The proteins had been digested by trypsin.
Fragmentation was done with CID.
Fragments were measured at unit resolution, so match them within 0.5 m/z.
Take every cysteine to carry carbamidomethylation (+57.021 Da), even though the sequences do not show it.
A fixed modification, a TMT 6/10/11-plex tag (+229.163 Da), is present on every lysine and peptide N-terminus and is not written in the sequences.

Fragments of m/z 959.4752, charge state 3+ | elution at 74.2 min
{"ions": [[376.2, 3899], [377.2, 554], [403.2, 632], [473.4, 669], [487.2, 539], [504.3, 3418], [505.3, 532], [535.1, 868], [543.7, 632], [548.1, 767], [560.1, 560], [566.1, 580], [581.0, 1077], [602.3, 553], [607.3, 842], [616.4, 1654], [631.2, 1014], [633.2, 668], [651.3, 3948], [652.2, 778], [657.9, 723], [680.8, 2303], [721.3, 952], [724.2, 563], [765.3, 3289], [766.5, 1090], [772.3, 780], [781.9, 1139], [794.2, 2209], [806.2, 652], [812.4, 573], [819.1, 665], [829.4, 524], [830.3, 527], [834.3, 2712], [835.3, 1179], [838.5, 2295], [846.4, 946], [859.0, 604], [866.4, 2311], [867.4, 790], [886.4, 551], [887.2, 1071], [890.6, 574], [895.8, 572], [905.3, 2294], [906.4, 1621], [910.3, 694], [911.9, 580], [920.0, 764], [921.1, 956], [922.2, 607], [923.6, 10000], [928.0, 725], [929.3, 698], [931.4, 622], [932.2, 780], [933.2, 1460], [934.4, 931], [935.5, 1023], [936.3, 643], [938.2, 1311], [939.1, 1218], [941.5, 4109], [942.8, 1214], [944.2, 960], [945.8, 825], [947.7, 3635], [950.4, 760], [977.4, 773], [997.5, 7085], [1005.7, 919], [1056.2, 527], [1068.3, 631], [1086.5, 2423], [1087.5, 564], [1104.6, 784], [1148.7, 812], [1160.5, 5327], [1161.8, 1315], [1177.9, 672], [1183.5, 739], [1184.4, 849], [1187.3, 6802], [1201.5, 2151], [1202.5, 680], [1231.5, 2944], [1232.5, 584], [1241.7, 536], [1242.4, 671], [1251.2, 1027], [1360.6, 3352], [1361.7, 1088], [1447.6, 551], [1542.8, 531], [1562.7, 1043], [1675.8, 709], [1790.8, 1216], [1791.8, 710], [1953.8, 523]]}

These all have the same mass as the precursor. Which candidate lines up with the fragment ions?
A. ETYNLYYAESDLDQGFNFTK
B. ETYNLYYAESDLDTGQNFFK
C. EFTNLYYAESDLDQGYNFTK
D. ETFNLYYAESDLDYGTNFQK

(D)
Matched b and y ions by option: 3 for A, 2 for B, 17 for C and 23 for D.

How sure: firm
Ion assignments: {"376.2": "y1", "377.2": "y1 M+1", "487.2": "y2-NH3", "504.3": "y2", "505.3": "y2 M+1", "543.7": "y7²⁺", "607.3": "b3", "616.4": "b8²⁺", "633.2": "y3-H2O", "651.3": "y3", "652.2": "y3 M+1", "657.9": "y9²⁺", "680.8": "b9²⁺", "721.3": "b4", "765.3": "y4", "766.5": "y4 M+1", "781.9": "b11²⁺", "829.4": "b12-H2O²⁺", "834.3": "b5", "835.3": "b5 M+1", "838.5": "b12²⁺", "859.0": "y13²⁺", "866.4": "y5", "867.4": "y5 M+1", "895.8": "b13²⁺", "923.6": "y6", "931.4": "y14-H2O²⁺", "977.4": "b14²⁺", "997.5": "b6", "1005.7": "b15²⁺", "1086.5": "y7", "1087.5": "y7 M+1", "1104.6": "b17-H2O²⁺", "1160.5": "b7", "1177.9": "b18-H2O²⁺", "1183.5": "y8-H2O", "1184.4": "y8-NH3", "1187.3": "b18²⁺", "1201.5": "y8", "1202.5": "y8 M+1", "1231.5": "b8", "1232.5": "b8 M+1", "1251.2": "b19²⁺ or y19-NH3²⁺", "1360.6": "b9", "1361.7": "b9 M+1", "1447.6": "b10", "1562.7": "b11", "1675.8": "b12", "1790.8": "b13", "1791.8": "b13 M+1", "1953.8": "b14"}